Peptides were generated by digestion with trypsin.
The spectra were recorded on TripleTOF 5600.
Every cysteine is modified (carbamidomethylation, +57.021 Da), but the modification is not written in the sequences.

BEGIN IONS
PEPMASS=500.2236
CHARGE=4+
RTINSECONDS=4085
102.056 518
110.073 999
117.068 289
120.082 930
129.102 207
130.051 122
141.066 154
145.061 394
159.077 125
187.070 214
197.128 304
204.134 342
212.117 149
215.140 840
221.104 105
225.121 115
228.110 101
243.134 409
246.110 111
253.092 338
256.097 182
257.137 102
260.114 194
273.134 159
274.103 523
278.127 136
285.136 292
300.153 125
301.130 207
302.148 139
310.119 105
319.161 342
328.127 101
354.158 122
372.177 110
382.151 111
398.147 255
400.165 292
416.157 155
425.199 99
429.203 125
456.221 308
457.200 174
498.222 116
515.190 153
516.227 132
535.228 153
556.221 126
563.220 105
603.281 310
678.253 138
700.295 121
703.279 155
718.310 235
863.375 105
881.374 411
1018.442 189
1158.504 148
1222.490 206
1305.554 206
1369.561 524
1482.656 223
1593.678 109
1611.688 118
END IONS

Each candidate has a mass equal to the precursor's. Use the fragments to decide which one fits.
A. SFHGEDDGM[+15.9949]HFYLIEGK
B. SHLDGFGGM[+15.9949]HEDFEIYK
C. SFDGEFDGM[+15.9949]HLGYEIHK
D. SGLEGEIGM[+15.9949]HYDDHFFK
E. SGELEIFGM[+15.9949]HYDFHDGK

Selected: E, SGELEIFGM[+15.9949]HYDFHDGK. Count of matched b and y ions: 1 for A, 0 for B, 0 for C, 3 for D and 16 for E.

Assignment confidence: almost certain
Peak identities:
y2 204.134
y3 319.161
y4 456.221
y5 603.281
y5++ 302.148
y6 718.310
y7 881.374
y8 1018.442
y10 1222.490
y11 1369.561
y11+++ 457.200
y12 1482.656
y13 1611.688
b2 145.061
b3 274.103
b5 516.227
y1-H2O 129.102
y6-H2O 700.295
y7-H2O 863.375
y13-H2O 1593.678
b3-H2O 256.097
b5-H2O 498.222
a2 117.068
a3 246.110
int(GE-CO) 159.077
int(GE) 187.070
int(EL-CO) 215.140
int(EL-H2O) 225.121
int(EL) 243.134
int(HD) 253.092
int(HY-CO) 273.134
int(FH) 285.136
int(GEL) 300.153
int(HY) 301.130
int(ELE) 372.177
int(HYD) 416.157
int(DFHD) 515.190
int(HYDF) 563.220
imm(E) 102.056
imm(H) 110.073
imm(F) 120.082